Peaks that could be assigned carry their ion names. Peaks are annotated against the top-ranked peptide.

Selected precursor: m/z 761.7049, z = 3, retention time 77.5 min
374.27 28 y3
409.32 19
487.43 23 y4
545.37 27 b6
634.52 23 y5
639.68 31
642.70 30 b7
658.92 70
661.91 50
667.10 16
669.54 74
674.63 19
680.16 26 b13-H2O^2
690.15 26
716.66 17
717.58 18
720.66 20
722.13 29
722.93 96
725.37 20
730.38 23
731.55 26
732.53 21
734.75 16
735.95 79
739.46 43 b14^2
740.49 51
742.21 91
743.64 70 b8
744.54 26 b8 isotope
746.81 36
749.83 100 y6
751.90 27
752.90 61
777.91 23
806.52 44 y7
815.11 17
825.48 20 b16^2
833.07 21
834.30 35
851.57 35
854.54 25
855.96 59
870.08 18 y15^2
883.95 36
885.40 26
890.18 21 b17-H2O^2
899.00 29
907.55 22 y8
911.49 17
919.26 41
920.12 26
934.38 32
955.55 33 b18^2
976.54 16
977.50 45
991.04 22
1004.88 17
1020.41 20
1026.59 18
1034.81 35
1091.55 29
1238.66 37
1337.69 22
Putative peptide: VGSGPFPTELFDETGDFLAQR
Probability correct: 99%
Next best: none in contention
Modifications: none | Chemical formula: C103H151N25O34 | Cleavages seen: 9 of 20 | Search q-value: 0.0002 | Source protein: Adenylosuccinate synthetase (purA, A0A1E7YJI7) | Residues: 274-294 | Protein's organism: Acidithiobacillus caldus | Residues the ladder does not order: V1-F6, E9-E13, A19-R21

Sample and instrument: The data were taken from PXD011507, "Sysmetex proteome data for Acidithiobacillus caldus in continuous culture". Sampled organism(s): Acidithiobacillus caldus. Acetone-precipitated proteins dissolved in urea/thiourea, reduced with DTT, alkylated with iodoacetamide, digested with LysC then trypsin, desalted on STAGE tips; nano-LC with a 180 min gradient, Orbitrap MS/MS, positive mode, data-dependent acquisition. Sample conditions: strain: DSM 8584; genome: GCF_000175575.2; setting: axenic continuous culture, 38 °C; medium: Mackintosh basal salt medium with 5 mM potassium tetrathionate, pH 2.0. Protein digestion was performed with trypsin. MS/MS on LTQ Orbitrap Elite, fragmentation by CID. Low-resolution MS/MS; allow 0.5 m/z on fragment masses.